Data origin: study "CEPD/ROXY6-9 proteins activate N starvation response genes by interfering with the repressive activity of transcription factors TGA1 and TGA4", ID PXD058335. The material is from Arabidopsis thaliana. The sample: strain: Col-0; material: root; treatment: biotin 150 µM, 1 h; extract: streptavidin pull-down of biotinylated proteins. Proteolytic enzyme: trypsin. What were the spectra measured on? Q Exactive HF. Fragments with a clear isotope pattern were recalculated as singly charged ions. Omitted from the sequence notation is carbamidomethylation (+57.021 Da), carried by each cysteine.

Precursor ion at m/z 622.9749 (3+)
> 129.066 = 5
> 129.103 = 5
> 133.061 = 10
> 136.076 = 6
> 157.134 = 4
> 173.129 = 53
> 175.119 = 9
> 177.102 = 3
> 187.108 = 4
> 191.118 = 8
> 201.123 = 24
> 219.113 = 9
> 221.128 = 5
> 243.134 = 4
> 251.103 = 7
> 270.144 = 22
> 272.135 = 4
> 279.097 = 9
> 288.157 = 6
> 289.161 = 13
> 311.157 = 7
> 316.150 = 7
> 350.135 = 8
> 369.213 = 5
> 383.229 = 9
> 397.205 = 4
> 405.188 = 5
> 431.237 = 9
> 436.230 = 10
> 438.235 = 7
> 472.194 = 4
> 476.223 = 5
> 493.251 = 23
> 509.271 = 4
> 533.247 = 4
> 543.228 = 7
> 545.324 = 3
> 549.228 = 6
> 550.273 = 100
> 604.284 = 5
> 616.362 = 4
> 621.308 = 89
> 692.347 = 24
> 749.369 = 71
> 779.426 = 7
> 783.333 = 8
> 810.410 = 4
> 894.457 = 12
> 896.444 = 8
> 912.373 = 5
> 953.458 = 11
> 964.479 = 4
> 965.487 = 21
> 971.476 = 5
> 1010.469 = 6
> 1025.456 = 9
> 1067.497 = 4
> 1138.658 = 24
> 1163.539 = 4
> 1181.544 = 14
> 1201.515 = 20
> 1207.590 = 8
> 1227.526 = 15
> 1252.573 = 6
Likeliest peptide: SISIS(fo)VAGGGGGFGAAGGFGGR
Confidence: 80%
Competing matches: none of these - 20%
Measured neutral mass: 1865.903 Da
Annotated peaks: 175.12 y1 | 289.16 y3 | 436.23 y4 | 493.25 y5 | 550.27 y6 | 621.31 y7 | 311.16 y7++ | 692.35 y8 | 749.37 y9 | 896.44 y10 | 953.46 y11 | 1010.47 y12 | 1067.50 y13 | 1181.54 y15 | 1252.57 y16 | 201.12 b2 | 288.16 b3 | 971.48 b12 | 272.14 y3-NH3 | 476.22 y5-NH3 | 533.25 y6-NH3 | 604.28 y7-NH3 | 270.14 b3-H2O | 383.23 b4-H2O | 173.13 a2 | 129.07 int(AG) | 316.15 int(SIS(fo))